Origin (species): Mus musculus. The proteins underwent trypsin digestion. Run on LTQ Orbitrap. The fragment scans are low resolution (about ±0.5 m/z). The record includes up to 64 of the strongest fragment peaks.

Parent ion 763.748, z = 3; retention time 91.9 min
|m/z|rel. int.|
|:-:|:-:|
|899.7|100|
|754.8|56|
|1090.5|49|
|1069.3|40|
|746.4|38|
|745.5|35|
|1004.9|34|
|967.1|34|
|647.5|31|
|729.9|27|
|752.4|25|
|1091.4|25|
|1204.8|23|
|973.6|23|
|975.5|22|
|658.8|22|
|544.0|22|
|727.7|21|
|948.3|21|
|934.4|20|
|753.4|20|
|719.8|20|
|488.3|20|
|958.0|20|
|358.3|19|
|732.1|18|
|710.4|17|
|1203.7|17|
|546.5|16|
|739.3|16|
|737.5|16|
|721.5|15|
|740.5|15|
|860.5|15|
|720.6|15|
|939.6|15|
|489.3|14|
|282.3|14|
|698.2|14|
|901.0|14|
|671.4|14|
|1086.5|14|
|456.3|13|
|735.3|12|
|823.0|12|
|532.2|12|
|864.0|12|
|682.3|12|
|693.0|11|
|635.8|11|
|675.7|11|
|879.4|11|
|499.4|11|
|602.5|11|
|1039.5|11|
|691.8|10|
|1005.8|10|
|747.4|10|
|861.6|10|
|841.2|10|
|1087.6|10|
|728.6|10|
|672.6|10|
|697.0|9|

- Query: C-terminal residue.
  Lysine, written K.

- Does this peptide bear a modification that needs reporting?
  Yes, the peptide carries a heavy SILAC label on K4 and a heavy SILAC label on K20.

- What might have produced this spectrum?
  NGWK[+6.0201]PVGDLLIDSLQDHIEK[+6.0201] [0.99]

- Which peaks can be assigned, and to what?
  282.3 = y(2); 358.3 = b(3); 488.3 = y(8)++; 532.2 = y(4); 544.0 = b(10)++; 602.5 = y(10)++; 647.5 = y(5); 658.8 = y(11)++; 671.4 = b(6)-NH3; 745.5 = b(7); 860.5 = b(8); 861.6 = b(8) 13C; 879.4 = b(16)++; 899.7 = y(16)++; 948.3 = b(17)++; 973.6 = b(9); 975.5 = y(8); 1004.9 = b(18)++; 1069.3 = b(19)++; 1086.5 = b(10); 1087.6 = b(10) 13C; 1090.5 = y(9); 1091.4 = y(9) 13C; 1203.7 = y(10)